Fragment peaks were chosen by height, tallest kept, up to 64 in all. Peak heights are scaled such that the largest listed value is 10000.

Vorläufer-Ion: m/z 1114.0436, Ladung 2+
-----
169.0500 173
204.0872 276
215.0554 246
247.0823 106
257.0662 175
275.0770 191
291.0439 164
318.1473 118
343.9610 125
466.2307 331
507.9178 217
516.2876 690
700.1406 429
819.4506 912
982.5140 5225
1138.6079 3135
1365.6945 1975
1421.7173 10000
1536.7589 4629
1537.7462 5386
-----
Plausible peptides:
1) STFANGIDGPEGVYGFVGNGLR (prob. 90%)
Molecular formula: C99H147N27O32 | Precursor error: +0.9 ppm | Intensity explained: 72% | Bonds covered: 6 of 21 | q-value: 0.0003 | Protein's organism: Clavibacter nebraskensis
Annotation: 516.2876 -> y5, 819.4506 -> y8, 982.5140 -> y9, 1138.6079 -> y11, 1421.7173 -> y14, 1536.7589 -> y15, 318.1473 -> b3-H2O

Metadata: Sample source (organism): Clavibacter nebraskensis NCPPB 2581. Secretomes of a highly aggressive and a weakly aggressive Clavibacter nebraskensis strain were compared after growth in host (corn) and non-host (tomato) xylem sap. The design crosses two strains with two xylem sap media, with biological replicates, analysed by bottom-up proteomics. The proteins had been digested by trypsin. The mass spectrometer was Q Exactive.